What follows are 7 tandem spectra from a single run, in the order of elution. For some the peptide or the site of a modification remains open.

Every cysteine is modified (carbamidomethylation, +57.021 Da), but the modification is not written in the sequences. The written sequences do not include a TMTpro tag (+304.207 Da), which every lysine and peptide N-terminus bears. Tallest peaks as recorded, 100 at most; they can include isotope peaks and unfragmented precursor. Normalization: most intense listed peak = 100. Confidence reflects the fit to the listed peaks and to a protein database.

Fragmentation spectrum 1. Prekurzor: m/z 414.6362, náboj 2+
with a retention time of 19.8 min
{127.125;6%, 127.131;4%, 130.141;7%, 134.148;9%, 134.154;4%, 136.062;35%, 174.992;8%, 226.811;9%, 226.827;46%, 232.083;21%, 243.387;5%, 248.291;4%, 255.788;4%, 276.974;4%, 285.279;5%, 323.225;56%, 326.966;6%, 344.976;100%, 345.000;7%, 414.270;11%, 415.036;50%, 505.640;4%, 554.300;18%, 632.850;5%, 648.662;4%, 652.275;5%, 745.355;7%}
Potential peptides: no reliable match
Neutral mass: 827.258 Da

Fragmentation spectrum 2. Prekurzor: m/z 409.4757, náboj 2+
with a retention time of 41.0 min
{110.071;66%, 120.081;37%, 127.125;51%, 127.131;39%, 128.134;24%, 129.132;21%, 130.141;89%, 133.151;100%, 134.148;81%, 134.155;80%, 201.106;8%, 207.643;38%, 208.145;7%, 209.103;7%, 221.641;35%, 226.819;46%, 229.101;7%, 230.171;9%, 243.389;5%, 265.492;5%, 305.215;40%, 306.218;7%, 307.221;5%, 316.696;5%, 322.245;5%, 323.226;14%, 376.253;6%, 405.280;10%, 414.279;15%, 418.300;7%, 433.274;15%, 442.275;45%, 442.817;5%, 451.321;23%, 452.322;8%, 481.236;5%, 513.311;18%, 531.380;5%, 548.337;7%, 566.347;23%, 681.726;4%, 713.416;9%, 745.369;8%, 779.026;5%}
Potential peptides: no confident match
Neutral mass: 816.937 Da

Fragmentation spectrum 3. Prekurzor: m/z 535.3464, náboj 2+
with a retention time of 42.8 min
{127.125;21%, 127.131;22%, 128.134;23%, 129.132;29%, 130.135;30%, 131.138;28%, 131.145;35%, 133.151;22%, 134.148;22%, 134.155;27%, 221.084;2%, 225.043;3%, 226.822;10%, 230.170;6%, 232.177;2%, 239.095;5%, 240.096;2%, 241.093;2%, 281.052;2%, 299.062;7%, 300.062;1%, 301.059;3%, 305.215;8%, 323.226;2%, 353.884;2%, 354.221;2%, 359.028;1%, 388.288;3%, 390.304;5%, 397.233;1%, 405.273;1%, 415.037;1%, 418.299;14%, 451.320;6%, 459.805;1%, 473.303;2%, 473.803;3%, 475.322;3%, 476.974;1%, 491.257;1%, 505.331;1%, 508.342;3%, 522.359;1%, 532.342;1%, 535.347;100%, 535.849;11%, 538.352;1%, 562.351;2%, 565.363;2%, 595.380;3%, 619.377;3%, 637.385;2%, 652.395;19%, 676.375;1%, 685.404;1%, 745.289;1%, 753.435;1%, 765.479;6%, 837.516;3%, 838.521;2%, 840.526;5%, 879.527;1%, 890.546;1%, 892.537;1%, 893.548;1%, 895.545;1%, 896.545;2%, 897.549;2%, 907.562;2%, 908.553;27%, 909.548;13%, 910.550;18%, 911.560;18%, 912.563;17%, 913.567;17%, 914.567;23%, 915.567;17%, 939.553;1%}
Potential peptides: unknown
Neutral mass: 1068.678 Da

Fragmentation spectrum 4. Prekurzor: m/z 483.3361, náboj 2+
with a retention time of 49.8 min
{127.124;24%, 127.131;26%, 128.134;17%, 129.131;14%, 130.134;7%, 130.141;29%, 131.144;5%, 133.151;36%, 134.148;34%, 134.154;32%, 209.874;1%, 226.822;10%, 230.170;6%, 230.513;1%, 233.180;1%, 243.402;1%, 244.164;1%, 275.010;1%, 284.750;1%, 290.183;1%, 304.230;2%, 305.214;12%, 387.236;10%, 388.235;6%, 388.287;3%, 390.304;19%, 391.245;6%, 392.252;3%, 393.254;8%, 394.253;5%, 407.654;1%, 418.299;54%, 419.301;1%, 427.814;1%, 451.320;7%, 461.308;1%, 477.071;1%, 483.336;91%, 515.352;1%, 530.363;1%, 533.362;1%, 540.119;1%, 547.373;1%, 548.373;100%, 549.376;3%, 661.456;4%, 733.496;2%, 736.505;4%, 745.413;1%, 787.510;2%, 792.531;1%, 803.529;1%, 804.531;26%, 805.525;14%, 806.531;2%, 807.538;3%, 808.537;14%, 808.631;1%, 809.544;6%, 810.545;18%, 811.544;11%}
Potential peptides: unassigned
Neutral mass: 964.658 Da

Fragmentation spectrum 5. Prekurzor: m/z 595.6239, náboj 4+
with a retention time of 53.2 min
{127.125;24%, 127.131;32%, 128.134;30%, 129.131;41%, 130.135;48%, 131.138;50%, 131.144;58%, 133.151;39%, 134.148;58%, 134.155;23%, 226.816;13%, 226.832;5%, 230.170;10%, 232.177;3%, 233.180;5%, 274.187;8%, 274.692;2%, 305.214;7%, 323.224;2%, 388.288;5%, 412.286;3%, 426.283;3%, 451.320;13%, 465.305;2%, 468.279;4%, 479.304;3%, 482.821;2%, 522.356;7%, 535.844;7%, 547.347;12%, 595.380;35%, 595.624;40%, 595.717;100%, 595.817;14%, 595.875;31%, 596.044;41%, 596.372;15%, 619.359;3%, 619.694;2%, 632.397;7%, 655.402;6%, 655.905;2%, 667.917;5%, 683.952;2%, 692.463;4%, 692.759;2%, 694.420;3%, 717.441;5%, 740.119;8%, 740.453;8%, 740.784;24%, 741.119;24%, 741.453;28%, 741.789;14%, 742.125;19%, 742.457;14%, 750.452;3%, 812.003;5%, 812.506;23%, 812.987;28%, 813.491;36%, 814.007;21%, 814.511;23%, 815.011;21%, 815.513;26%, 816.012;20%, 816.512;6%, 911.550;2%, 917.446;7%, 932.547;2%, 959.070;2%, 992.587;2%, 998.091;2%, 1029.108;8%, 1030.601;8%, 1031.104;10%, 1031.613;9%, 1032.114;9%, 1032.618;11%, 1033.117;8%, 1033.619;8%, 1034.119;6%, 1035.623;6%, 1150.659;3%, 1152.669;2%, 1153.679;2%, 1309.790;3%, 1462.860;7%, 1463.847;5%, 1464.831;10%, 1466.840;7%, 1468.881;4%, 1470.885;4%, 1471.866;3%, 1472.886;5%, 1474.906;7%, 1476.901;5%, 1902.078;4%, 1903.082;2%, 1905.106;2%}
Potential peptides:
- YGKLPEAEKK 40%
Neutral mass: 2378.466 Da
Fragment annotation: 127.125 (reporter ion), 127.131 (reporter ion), 128.134 (reporter ion), 129.131 (reporter ion), 130.135 (reporter ion), 131.138 (reporter ion), 131.144 (reporter ion), 133.151 (reporter ion), 134.148 (reporter ion), 134.155 (reporter ion), 305.214 (tag ion), 451.320 (y1), 468.279 (b1), 479.304 (b3++), 535.844 (b4++), 595.624 (p++++), 595.875 (p++++ isotope), 655.402 (y6++), 655.905 (y6++ isotope), 1309.790 (y6)

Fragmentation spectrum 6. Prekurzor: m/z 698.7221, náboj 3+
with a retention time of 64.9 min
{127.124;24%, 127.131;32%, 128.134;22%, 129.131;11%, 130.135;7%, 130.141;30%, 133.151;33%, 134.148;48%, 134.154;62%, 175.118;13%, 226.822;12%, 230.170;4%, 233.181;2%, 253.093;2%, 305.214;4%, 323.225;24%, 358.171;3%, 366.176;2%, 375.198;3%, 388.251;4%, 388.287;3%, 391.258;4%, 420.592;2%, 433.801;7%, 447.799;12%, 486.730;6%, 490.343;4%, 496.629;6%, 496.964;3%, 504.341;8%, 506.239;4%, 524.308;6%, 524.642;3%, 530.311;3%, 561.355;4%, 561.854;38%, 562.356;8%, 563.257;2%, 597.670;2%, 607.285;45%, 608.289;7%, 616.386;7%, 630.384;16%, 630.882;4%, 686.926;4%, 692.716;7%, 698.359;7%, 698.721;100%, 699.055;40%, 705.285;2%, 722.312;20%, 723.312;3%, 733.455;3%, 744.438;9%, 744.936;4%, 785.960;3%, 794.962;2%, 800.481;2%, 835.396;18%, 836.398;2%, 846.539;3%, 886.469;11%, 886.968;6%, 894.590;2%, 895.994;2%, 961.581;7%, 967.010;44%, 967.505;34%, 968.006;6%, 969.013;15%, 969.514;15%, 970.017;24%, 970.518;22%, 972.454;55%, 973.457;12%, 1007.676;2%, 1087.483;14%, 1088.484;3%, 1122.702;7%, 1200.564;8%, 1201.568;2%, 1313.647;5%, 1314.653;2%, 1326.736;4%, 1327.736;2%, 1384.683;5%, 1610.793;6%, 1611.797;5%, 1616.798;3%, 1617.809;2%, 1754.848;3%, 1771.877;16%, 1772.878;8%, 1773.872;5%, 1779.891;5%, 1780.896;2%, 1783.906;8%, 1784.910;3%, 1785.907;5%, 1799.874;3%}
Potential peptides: not identified
Neutral mass: 2093.144 Da

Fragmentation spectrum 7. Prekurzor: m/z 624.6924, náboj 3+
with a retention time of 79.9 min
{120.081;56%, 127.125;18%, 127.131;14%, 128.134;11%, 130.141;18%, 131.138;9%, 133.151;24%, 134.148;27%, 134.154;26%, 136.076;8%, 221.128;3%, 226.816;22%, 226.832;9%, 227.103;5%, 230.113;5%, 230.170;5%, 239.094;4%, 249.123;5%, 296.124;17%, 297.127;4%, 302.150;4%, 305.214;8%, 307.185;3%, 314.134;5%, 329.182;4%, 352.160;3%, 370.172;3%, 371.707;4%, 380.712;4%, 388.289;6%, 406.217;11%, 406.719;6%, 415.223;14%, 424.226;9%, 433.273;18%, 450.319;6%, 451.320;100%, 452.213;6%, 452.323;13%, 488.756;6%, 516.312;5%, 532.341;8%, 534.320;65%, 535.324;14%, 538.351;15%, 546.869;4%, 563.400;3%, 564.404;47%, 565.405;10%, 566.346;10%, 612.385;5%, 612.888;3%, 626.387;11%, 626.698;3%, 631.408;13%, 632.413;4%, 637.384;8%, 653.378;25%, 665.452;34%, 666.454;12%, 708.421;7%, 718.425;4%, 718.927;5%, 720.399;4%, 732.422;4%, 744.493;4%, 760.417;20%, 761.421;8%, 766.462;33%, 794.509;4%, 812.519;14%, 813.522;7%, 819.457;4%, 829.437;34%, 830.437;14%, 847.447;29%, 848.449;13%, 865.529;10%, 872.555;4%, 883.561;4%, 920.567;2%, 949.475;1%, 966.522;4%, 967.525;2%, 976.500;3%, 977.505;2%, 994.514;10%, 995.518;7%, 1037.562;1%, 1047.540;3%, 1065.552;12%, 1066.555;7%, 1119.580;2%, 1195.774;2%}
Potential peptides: no confident match
Neutral mass: 1871.055 Da

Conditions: The sample derives from Bdellovibrio bacteriovorus HD100. Sample conditions: strain: HD100 and K-12 MG1655; material: cell pellet; genotype: wild type; medium: Ca/HEPES buffer. Peptides were produced with trypsin as the protease. The data come from Orbitrap Fusion Lumos.